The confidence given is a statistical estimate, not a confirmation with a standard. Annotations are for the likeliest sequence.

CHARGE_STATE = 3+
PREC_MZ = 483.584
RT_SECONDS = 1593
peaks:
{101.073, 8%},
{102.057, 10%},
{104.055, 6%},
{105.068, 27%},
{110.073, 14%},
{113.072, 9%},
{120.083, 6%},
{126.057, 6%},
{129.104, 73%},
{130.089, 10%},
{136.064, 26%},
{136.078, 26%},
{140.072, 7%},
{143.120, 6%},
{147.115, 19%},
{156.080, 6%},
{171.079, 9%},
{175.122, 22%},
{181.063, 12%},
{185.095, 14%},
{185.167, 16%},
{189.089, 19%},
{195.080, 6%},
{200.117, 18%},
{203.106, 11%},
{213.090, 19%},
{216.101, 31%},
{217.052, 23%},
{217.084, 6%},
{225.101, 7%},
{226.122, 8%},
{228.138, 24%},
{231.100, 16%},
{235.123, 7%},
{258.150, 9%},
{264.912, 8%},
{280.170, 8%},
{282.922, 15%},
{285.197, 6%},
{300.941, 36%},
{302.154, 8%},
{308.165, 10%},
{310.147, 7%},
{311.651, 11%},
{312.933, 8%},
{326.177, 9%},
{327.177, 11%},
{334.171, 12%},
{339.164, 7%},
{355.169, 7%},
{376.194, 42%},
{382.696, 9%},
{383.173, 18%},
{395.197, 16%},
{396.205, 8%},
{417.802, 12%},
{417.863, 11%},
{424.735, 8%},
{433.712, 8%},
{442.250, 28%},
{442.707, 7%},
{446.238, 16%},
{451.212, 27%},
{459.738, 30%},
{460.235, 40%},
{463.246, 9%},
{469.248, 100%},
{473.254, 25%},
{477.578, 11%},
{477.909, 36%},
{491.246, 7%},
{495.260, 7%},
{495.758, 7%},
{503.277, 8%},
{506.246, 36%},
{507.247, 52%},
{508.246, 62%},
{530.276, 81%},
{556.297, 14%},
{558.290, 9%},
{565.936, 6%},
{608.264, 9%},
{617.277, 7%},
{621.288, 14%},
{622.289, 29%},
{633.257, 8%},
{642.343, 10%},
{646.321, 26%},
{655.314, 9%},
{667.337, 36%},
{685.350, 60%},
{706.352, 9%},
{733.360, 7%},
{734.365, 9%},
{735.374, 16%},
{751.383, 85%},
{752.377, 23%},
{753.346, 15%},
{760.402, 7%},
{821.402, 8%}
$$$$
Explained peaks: {"y1": 175.122, "y3": 376.194, "y4": 473.254, "y5": 530.276, "y6": 667.337, "y6(2+)": 334.171, "y7(2+)": 382.696, "y8": 821.402, "y9(2+)": 459.738, "y10(2+)": 495.260, "b1": 200.117, "b3": 460.235, "b6": 685.350, "precursor-18(3+)": 477.578, "precursor-17(3+)": 477.909, "int(APG)": 226.122, "imm H": 110.073, "imm Y": 136.078, "y10(2+)+i": 495.758}
Best candidate: (+43.01)-RPYAPGPHGPNSR
Conf.: 85%
Close rivals: none found
PTMs: carbamylation on the N-terminus; Molecular formula: C62H93N23O18; Bond coverage: 10 of 12; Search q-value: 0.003

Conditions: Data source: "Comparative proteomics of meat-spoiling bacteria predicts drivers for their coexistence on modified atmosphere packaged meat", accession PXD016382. Recorded for this sample: material: bacterial cells; medium: meat simulation medium; time: exponential growth phase. enzyme=trypsin. Instrument used: Q Exactive HF-X. Fragmentation used: HCD.